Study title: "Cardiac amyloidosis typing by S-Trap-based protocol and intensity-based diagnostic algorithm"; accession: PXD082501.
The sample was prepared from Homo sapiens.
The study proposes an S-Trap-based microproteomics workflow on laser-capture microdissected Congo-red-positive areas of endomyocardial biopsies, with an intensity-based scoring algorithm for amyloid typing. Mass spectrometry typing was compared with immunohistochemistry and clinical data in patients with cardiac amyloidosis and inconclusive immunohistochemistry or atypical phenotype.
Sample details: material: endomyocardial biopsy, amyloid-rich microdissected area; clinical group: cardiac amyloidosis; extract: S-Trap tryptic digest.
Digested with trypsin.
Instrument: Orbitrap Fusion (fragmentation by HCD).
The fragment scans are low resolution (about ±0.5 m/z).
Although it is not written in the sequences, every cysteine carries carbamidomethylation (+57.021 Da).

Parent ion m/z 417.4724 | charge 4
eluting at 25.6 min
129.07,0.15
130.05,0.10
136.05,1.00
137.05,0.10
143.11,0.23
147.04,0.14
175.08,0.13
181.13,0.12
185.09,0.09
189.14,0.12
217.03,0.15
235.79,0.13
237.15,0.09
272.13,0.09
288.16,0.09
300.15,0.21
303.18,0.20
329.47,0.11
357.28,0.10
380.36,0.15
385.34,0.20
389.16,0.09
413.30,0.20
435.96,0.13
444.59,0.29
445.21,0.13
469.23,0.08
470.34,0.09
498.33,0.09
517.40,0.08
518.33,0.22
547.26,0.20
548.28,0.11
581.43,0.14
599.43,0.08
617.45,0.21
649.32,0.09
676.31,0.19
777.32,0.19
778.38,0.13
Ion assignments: 129.07 is y1-H2O+ or b2++ | 136.05 is imm(Y) | 147.04 is y1+ | 300.15 is b5++ | 303.18 is y2+ | 385.34 is b3+ | 389.16 is y6++ | 470.34 is a4+ | 498.33 is b4+ | 547.26 is y4+ | 599.43 is b5+ | 676.31 is y5+ | 777.32 is y6+ or y12++
Peptide call: IK(+14.02)ELTYQTEEDRK
How sure: leaning, 70%
Alternatives: IKE(+14.02)LTYQTEEDRK - doubtful, 15%; none of these - doubtful, 15%
Same sequence; the site is what is uncertain.
Protein's organism: Homo sapiens
Neutral mass: 1665.860 Da